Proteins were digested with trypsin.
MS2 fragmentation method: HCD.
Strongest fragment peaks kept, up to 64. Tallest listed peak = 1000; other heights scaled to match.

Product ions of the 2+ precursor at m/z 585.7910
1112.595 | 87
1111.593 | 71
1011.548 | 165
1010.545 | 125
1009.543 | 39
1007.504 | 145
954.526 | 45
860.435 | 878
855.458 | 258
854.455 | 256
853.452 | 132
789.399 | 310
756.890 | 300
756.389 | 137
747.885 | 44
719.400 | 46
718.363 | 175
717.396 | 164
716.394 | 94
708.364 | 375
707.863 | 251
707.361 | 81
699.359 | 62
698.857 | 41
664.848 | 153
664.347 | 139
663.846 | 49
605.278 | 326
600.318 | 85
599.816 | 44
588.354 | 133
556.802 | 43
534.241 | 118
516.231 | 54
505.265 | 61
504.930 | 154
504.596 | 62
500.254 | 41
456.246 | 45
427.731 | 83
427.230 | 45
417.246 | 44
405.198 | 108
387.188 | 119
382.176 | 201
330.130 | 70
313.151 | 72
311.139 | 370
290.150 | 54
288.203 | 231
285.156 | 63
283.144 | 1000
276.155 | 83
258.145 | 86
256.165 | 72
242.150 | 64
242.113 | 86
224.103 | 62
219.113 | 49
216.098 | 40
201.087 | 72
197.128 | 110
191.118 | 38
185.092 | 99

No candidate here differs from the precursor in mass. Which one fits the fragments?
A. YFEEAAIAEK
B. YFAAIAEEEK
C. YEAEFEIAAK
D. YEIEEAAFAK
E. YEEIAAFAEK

Final answer: B, YFAAIAEEEK. Matching the b and y ions to the spectrum gives 4 for A, 10 for B, 1 for C, 1 for D and 2 for E.

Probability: 0.90
Peak assignments:
276.155 → y2
405.198 → y3
534.241 → y4
605.278 → y5
718.363 → y6
789.399 → y7
860.435 → y8
1007.504 → y9
311.139 → b2
382.176 → b3
258.145 → y2-H2O
387.188 → y3-H2O
516.231 → y4-H2O
283.144 → a2
191.118 → int(FA-CO)
201.087 → int(AE)
219.113 → int(FA)
256.165 → int(AAI)
290.150 → int(FAA)
330.130 → int(AEE)
Probable second peptide in the scan: AAVPSGASTGVHEAVELR (3+, m/z 584.31): b3 242.150, y2 288.203, y3 417.246, y6 716.394, y7 853.452, y9 1009.543